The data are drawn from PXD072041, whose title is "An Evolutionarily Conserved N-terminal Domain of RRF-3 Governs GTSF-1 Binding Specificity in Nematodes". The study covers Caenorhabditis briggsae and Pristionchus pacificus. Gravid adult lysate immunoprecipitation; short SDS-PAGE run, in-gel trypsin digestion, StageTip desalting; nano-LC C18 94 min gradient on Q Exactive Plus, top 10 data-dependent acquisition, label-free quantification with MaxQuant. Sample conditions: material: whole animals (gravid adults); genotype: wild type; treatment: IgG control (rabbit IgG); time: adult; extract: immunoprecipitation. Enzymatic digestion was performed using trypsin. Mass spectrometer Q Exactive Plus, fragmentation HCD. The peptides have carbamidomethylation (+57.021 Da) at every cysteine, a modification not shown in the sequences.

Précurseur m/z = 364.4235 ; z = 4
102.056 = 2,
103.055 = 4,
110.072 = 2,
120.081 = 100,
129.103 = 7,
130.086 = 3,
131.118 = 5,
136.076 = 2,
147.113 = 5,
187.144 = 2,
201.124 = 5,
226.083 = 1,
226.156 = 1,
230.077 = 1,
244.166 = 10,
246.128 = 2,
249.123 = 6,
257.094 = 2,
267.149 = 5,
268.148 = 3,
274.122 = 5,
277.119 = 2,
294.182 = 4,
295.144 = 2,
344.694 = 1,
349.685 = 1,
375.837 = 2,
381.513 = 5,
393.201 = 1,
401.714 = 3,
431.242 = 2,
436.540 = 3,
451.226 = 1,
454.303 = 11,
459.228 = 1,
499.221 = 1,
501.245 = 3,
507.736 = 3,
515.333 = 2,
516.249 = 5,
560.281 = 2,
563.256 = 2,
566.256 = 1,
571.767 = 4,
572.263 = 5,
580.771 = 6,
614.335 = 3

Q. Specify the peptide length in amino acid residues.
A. It contains 11 residues.

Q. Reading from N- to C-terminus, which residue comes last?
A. It is lysine (K).

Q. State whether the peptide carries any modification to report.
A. No reportable modification.

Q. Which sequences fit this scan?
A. FFENDNKEHFK, high

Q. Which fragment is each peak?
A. y1 at 147.113 | y2 at 294.182 | y3 at 431.242 | y4 at 560.281 | y5++ at 344.694 | y6++ at 401.714 | y6+++ at 268.148 | y7++ at 459.228 | y8++ at 516.249 | y9++ at 580.771 | y10+++ at 436.540 | b2 at 295.144 | y1-H2O at 129.103 | y1-NH3 at 130.086 | y6-NH3++ at 393.201 | y8-NH3++ at 507.736 | y9-H2O++ at 571.767 | y9-NH3++ at 572.263 | a2 at 267.149 | internal ND at 230.077 | internal FE-CO at 249.123 | internal FE at 277.119 | immonium E at 102.056 | immonium H at 110.072 | immonium F at 120.081

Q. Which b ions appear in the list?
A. b2.